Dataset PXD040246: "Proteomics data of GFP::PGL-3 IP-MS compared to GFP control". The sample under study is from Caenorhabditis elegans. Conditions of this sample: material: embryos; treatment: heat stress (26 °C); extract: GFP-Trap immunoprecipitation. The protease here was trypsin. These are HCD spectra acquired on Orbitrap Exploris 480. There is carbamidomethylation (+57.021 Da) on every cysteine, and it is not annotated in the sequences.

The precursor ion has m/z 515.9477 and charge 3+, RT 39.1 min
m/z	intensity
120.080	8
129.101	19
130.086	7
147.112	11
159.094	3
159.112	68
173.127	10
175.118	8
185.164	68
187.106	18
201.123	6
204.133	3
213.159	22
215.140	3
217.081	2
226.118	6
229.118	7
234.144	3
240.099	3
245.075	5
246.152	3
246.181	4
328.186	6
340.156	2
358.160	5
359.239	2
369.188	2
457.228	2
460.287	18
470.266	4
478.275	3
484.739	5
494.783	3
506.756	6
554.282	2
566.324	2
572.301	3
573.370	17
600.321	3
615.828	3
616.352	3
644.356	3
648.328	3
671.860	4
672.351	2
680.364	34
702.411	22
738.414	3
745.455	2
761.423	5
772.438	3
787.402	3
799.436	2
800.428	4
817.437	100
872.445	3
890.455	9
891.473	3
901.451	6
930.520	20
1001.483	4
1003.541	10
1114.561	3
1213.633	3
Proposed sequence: SVGGNKLELCELVK (prob. 99%)
Modifications: only the fixed ones | Theoretical neutral mass: 1544.8232 Da | Precursor error: -1.3 ppm | Cleavages seen: 8 of 13 | From protein: Dynein heavy chain, cytoplasmic (dhc-1, Q19020) | Location: 4497-4510 | Protein's organism: Caenorhabditis elegans | Measured neutral mass: 1544.821 Da | Order not fixed by the main ion series: S1-V2, G3-N5, C10-L12
Ions assigned: [(147.112, "y1"), (246.181, "y2"), (648.328, "y5"), (761.423, "y6"), (890.455, "y7"), (1003.541, "y8"), (566.324, "y9^2"), (680.364, "y12^2"), (187.106, "b2"), (129.101, "y1-H2O"), (130.086, "y1-NH3"), (872.445, "y7-H2O"), (671.860, "y12-NH3^2"), (226.118, "b3-H2O"), (159.112, "a2")]